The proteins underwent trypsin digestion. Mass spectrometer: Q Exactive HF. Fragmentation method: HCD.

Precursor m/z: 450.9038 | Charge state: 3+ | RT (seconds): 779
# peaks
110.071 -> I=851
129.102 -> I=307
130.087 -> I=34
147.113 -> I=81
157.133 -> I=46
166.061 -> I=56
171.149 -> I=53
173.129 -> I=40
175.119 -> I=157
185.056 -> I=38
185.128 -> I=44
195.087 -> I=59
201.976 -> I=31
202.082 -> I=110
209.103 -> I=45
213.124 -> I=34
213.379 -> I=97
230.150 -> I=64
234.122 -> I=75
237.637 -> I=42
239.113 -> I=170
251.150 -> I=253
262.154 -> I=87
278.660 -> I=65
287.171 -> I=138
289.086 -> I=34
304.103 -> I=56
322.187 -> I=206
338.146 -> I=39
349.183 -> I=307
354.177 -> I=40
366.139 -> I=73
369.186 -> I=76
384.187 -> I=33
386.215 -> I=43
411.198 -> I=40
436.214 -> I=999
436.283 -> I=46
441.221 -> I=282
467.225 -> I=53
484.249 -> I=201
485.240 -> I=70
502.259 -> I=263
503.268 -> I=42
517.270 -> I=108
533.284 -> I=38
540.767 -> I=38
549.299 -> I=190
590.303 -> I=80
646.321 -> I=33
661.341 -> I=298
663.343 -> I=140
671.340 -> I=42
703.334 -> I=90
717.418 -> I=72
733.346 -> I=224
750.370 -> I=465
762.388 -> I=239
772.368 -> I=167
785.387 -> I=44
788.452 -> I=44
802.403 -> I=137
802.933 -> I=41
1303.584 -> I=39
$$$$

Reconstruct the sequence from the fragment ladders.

The precursor at m/z 450.9038 with charge 3+ has a neutral mass of 1349.690 Da.

y fragments, read from the C-terminus, starting with one water and one proton (19.018):
y1 175.119: +156.101 = R
y2 262.154: +87.035 = S
y3 349.183: +87.029 = S
y4 436.214: +87.031 = S
y5 549.299: +113.085 = L/I
y6 663.343: +114.044 = N
y7 750.370: +87.027 = S
MH+ exceeds the last y ion by 600.33, corresponding to residues not identified by this step

b ladder (N-terminus first), start = proton (1.007):
b2 230.150: +229.143 = tentatively K + T, order unknown
b3 287.171: +57.021 = G
b5 502.259: +215.088 = tentatively N + T, or Q + S, order unknown
b? 802.403: +300.144 = residues not identified by this step

The complement of y 750.370 lies 99.08 from b 502.259: V

Sequence with mass gaps: <229.143>G<215.088>VSNLSSSR. Each L may be isoleucine.

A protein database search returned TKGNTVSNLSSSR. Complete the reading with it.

TK weighs 229.143, for the gap of 229.143.
NT weighs 215.091, for the gap of 215.088.
Its calculated mass is 1349.690 Da, and the precursor gives 1349.690.

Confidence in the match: 95%
Peak labels: 175.119: y1, 202.082: internal SN, 213.124: b2-NH3, 230.150: b2, 262.154: y2, 287.171: b3, 349.183: y3, 384.187: b4-NH3, 436.214: y4, 484.249: b5-H2O, 485.240: b5-NH3, 502.259: b5, 549.299: y5, 646.321: y6-NH3, 663.343: y6, 671.340: b7-NH3, 733.346: y7-NH3, 750.370: y7, 802.403: b8